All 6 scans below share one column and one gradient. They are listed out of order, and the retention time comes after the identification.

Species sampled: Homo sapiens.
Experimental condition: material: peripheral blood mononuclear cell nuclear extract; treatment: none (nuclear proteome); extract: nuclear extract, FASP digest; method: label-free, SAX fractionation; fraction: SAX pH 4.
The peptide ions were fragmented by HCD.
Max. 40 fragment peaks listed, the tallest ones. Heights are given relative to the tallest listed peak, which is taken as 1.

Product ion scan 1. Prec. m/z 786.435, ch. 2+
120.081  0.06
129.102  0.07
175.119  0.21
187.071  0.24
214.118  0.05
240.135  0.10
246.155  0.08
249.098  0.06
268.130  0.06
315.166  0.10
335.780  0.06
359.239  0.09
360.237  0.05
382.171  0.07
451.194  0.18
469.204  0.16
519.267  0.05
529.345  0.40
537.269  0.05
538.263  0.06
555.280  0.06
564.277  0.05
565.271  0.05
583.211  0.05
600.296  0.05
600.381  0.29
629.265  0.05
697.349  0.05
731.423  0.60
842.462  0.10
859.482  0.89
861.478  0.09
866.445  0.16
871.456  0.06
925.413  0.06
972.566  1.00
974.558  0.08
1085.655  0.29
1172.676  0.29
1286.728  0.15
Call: EGVNSLLQMAGLLAR, secure, 99%
Annotation:
175.12 → y1
187.07 → b2
214.12 → VN internal
246.16 → y2
268.13 → b3-H2O
315.17 → NSL internal
359.24 → y3
382.17 → b4-H2O
469.20 → b5-H2O
529.35 → y5
600.30 → b6
600.38 → y6
731.42 → y7
842.46 → y8-NH3
859.48 → y8
972.57 → y9
1085.66 → y10
1172.68 → y11
1286.73 → y12
Retention time: 224.7 min

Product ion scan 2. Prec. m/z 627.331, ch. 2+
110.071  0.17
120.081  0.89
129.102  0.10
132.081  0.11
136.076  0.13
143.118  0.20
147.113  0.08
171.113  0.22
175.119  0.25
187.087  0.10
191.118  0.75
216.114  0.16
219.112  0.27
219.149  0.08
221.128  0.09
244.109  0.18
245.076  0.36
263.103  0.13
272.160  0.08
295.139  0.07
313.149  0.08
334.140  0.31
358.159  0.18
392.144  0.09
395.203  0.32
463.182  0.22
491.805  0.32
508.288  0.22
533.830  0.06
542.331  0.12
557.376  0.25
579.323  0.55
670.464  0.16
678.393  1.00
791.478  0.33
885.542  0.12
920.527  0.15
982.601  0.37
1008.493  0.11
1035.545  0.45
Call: AFDEIVALGYR, secure, 99%
Annotation:
120.08 → immonium F
136.08 → immonium Y
143.12 → VA-CO internal
171.11 → VA internal
175.12 → y1
191.12 → a2
219.11 → b2
245.08 → DE internal
263.10 → FD internal
334.14 → b3
358.16 → DEI internal
392.14 → FDE internal
395.20 → y3
463.18 → b4
508.29 → y4
579.32 → y5
678.39 → y6
791.48 → y7
920.53 → y8
1035.55 → y9
Retention time: 144.0 min

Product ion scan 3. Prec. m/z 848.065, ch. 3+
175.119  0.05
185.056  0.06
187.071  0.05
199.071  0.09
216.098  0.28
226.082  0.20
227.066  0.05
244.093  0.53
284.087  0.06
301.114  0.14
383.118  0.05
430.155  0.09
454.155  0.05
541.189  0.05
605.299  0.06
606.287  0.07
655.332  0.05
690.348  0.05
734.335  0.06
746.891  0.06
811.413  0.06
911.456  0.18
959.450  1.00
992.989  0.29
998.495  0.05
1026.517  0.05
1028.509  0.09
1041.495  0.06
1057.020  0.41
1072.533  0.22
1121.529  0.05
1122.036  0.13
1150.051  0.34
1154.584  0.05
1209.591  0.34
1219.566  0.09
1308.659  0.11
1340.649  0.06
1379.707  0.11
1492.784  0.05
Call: NEGEGAYEAELAVHLPQGAHYMR, secure, 99%
Annotation:
175.12 → y1
187.07 → EG internal
216.10 → a2
226.08 → b2-H2O
227.07 → b2-NH3
244.09 → b2
284.09 → b3-NH3
301.11 → b3
430.16 → b4
541.19 → b6-NH3
605.30 → y10^2
606.29 → y4
690.35 → y12^2
734.34 → y6
746.89 → y13^2
811.41 → y14^2
911.46 → y16^2
959.45 → y8
992.99 → y17^2
1028.51 → y18^2
1057.02 → y19^2
1072.53 → y9
1121.53 → y20^2
1122.04 → y20^2+i
1150.05 → y21^2
1209.59 → y10
1308.66 → y11
1379.71 → y12
1492.78 → y13
Retention time: 124.8 min

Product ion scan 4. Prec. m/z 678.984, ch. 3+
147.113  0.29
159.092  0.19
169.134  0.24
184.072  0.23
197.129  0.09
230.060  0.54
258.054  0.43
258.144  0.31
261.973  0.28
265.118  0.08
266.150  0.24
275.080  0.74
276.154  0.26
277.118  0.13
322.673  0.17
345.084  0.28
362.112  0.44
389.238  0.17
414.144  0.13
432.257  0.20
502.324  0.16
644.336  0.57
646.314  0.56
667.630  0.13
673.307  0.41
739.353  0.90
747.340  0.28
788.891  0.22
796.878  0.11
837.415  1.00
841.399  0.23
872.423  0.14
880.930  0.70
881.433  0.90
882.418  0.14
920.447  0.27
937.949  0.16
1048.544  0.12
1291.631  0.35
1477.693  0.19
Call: C(cam)NSPVWGADKC(cam)EELLEK, secure, 99%
Annotation:
147.11 → y1
159.09 → immonium W
169.13 → PV-CO internal
197.13 → PV internal
258.05 → b2-NH3
258.14 → y2-H2O
275.08 → b2
276.15 → y2
345.08 → b3-NH3
362.11 → b3
389.24 → y3
502.32 → y4
646.31 → y11^2
673.31 → prec-NH3^3
739.35 → y12^2
788.89 → y13^2
837.42 → y14^2
872.42 → y15-NH3^2
880.93 → y15^2
881.43 → y15^2+i
920.45 → y7
937.95 → y16^2
1048.54 → y8
1291.63 → y11
1477.69 → y12
Retention time: 91.4 min

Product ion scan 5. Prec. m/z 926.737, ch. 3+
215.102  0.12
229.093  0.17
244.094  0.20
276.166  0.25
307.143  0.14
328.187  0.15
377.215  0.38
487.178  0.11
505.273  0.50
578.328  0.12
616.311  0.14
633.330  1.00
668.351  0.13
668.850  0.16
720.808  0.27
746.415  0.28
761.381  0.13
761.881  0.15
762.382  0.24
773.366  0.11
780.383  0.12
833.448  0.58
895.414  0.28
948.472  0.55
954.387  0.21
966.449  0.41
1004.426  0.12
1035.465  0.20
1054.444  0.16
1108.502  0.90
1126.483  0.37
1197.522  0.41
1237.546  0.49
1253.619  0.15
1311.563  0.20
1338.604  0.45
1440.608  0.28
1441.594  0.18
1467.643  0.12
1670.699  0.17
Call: DVLLHDSDAC(cam)ANETEC(cam)DSIQQTTR, secure, 99%
Annotation:
215.10 → b2
244.09 → NE internal
276.17 → y2
328.19 → b3
377.22 → y3
505.27 → y4
578.33 → b5
616.31 → y5-NH3
633.33 → y5
720.81 → b13^2
746.42 → y6
762.38 → b7-H2O
780.38 → b7
833.45 → y7
895.41 → b8
948.47 → y8
966.45 → b9
1108.50 → y9
1126.48 → b10
1197.52 → b11
1237.55 → y10
1311.56 → b12
1338.60 → y11
1440.61 → b13
1467.64 → y12
1670.70 → b15
Retention time: 70.3 min

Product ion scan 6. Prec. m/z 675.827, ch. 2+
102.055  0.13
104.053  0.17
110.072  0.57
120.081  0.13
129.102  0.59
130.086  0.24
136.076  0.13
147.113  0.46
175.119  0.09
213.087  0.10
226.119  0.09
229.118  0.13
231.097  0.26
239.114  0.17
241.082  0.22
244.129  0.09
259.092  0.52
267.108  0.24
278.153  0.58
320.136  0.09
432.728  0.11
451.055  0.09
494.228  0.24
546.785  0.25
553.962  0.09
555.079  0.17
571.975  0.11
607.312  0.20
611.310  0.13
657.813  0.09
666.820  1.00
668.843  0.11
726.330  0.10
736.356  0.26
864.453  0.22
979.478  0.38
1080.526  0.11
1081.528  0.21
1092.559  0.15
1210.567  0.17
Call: EEIDKEISEMK, secure, 99%
Annotation:
102.06 → a1
104.05 → immonium M
129.10 → y1-H2O
130.09 → y1-NH3
147.11 → y1
229.12 → ID internal
231.10 → a2
241.08 → b2-H2O
244.13 → DK internal
259.09 → b2
278.15 → y2
432.73 → y7^2
494.23 → y4
546.79 → y9^2
607.31 → y5
611.31 → y10^2
666.82 → prec-H2O^2
726.33 → b6-H2O
736.36 → y6
864.45 → y7
979.48 → y8
1092.56 → y9
Retention time: 49.6 min